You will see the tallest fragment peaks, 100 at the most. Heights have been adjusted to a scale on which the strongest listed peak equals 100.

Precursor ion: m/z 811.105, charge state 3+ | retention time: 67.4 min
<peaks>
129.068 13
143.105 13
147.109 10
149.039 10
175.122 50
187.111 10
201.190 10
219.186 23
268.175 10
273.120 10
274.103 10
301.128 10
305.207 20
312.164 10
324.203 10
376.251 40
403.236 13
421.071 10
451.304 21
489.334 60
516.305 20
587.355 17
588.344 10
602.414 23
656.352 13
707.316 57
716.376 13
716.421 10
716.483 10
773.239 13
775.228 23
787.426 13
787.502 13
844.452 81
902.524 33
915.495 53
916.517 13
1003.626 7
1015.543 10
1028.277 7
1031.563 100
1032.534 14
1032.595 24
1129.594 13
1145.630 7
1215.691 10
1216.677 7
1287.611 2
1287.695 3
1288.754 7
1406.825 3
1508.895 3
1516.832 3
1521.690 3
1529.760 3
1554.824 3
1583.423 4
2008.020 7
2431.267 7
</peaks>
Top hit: [iTRAQ8plex]-ALINADELASDVAGAEALLDR [0.99]
PTMs: an iTRAQ 8-plex tag on the N-terminus
Molecular formula: C97[13C]7H175N28[15N]O37
Calculated monoisotopic mass: 2430.2909 Da
Explained intensity: 56%
Bonds covered: 15 of 20
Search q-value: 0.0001
Neutral mass: 2430.293 Da
Matched peaks:
  1031.563 b7+
  844.452 y8+
  489.334 b2+
  915.495 y9+
  175.122 y1+
  376.251 b1+
  902.524 b6+
  602.414 b3+
  516.305 y4+
  587.355 y5+
  129.068 AG internal
  403.236 y3+
  787.426 y7+
  787.502 b5+
  1129.594 y11+
  273.120 y2-NH3+
  274.103 ASD internal
  1215.691 b9+
  1516.832 b12+
  1529.760 y15+

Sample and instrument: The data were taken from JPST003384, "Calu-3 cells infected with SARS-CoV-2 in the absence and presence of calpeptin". The sample was taken from Homo sapiens. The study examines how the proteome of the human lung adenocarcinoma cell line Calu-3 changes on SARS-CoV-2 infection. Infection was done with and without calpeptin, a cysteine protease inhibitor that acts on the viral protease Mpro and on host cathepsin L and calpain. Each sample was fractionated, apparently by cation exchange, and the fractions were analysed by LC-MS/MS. Sample details: strain: Calu-3; material: cells. The peptides result from digestion with trypsin. Note that the instrument was TripleTOF 5600.